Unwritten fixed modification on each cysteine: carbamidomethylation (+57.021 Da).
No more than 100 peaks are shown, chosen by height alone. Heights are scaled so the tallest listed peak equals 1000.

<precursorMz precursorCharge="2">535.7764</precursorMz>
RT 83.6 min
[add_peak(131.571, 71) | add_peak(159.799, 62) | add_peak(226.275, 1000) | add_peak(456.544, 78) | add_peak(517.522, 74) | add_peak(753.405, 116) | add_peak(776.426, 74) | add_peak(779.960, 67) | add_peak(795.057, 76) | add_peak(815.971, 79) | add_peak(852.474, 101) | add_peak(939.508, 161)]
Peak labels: 753.41: y6 | 852.47: y7 +V | 939.51: y8 +S
Leading candidate: MSVVNFAFR
Confidence in the match: good
PTMs: none; Formula: C49H75N13O12S; Monoisotopic mass: 1069.5379 Da; Cleavages seen: 3 of 8; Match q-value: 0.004; Species: Chlamydomonas reinhardtii; Observed mass: 1069.538 Da

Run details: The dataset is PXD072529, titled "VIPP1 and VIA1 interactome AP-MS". The study's record names Synechocystis sp. PCC 6803 and Chlamydomonas reinhardtii. Experimental condition: extract: co-immunoprecipitation eluate, in-gel trypsin digest. Proteins were cut into peptides with trypsin. Precursor fragmentation: HCD.